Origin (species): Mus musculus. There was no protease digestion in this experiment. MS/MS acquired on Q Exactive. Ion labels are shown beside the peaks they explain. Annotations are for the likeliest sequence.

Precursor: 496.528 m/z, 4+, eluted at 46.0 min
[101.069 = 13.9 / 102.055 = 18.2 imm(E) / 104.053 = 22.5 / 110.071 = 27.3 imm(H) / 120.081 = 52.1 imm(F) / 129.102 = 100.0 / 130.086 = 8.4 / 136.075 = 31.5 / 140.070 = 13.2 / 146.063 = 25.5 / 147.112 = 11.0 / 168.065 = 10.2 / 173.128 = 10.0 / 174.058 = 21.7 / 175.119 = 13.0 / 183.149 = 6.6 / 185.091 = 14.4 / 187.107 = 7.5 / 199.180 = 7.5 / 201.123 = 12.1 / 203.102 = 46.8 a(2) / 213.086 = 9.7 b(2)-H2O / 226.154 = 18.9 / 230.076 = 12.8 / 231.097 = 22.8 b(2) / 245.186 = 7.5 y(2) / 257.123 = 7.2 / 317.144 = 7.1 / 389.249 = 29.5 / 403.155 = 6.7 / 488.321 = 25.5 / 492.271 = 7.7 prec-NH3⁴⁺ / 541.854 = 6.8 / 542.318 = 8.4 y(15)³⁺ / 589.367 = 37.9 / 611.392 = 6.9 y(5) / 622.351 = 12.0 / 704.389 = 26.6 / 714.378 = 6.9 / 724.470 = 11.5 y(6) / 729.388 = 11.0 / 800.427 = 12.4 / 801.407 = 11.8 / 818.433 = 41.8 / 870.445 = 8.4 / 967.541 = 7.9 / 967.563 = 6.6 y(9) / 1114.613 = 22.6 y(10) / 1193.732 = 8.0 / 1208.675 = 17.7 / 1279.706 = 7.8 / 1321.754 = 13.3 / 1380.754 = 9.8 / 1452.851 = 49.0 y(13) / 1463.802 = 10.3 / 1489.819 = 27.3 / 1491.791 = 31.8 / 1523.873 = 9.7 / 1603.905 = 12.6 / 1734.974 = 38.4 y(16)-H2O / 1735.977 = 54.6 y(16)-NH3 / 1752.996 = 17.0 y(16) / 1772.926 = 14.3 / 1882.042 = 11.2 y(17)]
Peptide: TEQTAPKIFGGEIKTHIL
Reliability: 0.99
Modified residues: none; Monoisotopic mass: 1982.0837 Da; Matched intensity: 35%; Bond coverage: 9 of 17; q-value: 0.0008; Species: Mus musculus; Measured neutral mass: 1982.083 Da